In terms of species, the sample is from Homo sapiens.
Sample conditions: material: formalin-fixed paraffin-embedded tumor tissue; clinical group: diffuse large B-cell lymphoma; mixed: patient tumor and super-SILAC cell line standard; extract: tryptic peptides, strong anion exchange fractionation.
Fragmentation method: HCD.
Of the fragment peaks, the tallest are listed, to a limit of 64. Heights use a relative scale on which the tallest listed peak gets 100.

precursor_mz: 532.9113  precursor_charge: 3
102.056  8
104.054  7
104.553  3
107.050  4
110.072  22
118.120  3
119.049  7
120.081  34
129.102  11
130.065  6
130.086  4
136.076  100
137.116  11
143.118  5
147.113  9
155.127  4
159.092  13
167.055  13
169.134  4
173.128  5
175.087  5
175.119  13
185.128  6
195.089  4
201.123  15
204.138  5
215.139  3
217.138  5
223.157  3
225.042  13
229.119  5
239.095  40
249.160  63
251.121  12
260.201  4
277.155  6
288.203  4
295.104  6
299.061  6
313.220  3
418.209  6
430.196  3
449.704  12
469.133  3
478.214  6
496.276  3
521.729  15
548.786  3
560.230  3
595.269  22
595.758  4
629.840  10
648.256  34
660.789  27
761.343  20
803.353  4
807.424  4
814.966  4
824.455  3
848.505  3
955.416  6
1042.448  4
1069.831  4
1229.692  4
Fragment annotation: 136.08 imm(Y), 249.16 a2, 648.26 y5, 120.08 imm(F), 660.79 y11(2+), 595.27 y10(2+), 110.07 imm(H), 761.34 y6, 201.12 LN(deam)-CO internal, 521.73 y9(2+), 175.12 y1, 449.70 y7(2+), 102.06 imm(E), 104.05 imm(M), 277.16 b2, 478.21 y8(2+), 955.42 y8, 418.21 y3, 229.12 LN(deam) internal, 195.09 GH internal, 1042.45 y9
Proposed sequence: YIMFSGHLN(deam)DNER
Chance of being right: 0.95
Mods: deamidation on N9 | Formula: C69H101N19O23S | Share of listed intensity explained: 61% | Backbone bonds with an ion: 9 of 12 | Protein match: Importin-9 (IPO9, Q96P70) | Position in protein: 1021-1033 | Species: Homo sapiens | Neutral mass: 1595.712 Da